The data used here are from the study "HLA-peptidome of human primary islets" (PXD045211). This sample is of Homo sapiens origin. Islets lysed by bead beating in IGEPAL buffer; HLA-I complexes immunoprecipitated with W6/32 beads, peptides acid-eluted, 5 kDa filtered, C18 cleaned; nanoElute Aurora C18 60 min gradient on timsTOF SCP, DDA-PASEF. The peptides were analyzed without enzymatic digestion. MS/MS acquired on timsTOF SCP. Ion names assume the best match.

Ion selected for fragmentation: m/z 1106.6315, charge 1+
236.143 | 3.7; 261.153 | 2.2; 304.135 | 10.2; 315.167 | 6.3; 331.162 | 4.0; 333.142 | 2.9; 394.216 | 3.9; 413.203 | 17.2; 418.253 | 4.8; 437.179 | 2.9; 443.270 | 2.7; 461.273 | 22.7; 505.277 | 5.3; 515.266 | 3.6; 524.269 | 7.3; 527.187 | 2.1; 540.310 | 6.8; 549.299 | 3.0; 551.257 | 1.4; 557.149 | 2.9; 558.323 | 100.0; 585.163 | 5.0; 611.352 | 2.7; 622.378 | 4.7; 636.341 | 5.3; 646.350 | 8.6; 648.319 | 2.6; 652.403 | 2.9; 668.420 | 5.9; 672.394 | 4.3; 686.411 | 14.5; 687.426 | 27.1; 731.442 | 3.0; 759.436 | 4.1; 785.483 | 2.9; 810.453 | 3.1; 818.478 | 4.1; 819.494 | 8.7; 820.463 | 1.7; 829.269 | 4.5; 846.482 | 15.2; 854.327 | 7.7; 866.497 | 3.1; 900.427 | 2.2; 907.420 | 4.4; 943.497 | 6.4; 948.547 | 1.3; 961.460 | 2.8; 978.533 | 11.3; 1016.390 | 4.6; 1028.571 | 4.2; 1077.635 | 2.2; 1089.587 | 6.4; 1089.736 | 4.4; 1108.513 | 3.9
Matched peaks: 261.153 (y(2) +NK), 461.273 (y(4) +LS), 558.323 (y(5) +P), 686.411 (y(6) +K), 785.483 (y(7) +V), 948.547 (y(8) +Y), 549.299 (b(5)), 646.350 (b(6) +P), 759.436 (b(7) +L), 846.482 (b(8) +S), 540.310 (y(5)-H2O), 943.497 (b(9)-NH3), 731.442 (a(7)), 818.478 (a(8)), 1089.587 (precursor-NH3), 315.167 (internal-LSN)
Peptide call: GTYVKPLSNK (0.99)
Calculated monoisotopic mass: 1105.6132 Da
Error: +10.0 ppm
Intensity explained: 50%
Cleavages seen: 7 of 9
Protein: Peroxisomal acyl-coenzyme A oxidase 1 (ACOX1, Q15067)
Measured neutral mass: 1105.624 Da
Residues the ladder does not order: G1-T2, N9-K10